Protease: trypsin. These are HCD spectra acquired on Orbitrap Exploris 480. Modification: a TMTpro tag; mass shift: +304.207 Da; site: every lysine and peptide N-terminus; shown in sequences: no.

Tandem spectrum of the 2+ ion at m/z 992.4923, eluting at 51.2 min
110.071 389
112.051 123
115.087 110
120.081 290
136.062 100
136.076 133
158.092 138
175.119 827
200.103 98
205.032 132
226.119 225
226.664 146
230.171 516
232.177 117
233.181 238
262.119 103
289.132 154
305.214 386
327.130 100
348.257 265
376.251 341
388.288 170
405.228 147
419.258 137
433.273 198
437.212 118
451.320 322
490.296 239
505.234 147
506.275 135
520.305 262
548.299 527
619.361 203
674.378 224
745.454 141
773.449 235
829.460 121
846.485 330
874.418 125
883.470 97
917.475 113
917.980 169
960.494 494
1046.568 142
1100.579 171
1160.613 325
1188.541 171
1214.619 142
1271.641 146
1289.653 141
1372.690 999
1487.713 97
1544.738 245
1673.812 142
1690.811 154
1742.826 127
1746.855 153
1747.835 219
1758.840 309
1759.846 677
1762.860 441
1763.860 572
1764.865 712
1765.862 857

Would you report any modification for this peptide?
Yes, as follows: oxidation on M4.

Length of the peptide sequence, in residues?
Peptide length = 15 residues.

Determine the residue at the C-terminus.
R = arginine.

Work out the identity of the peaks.
175.119 y1 +R | 405.228 y3 +VM | 506.275 y4 +T | 619.361 y5 +L | 846.485 y7 +NI | 1046.568 y9 +AE | 1160.613 y10 +N | 1289.653 y11 +E | 376.251 b1 +A | 433.273 b2 +G | 548.299 b3 +D | 158.092 y1-NH3 | 289.132 y2-NH3 | 829.460 y7-NH3 | 1271.641 y11-H2O | 1372.690 y12-CH4SO | 1487.713 y13-CH4SO | 1544.738 y14-CH4SO | 874.418 b6-CH4SO | 1188.541 b9-CH4SO | 348.257 a1 | 520.305 a3 | 960.494 precursor-CH4SO++ | 305.214 cleaved tag

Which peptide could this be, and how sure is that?
* AGDM(+15.99)ENAENILTVMR (confidence 0.99)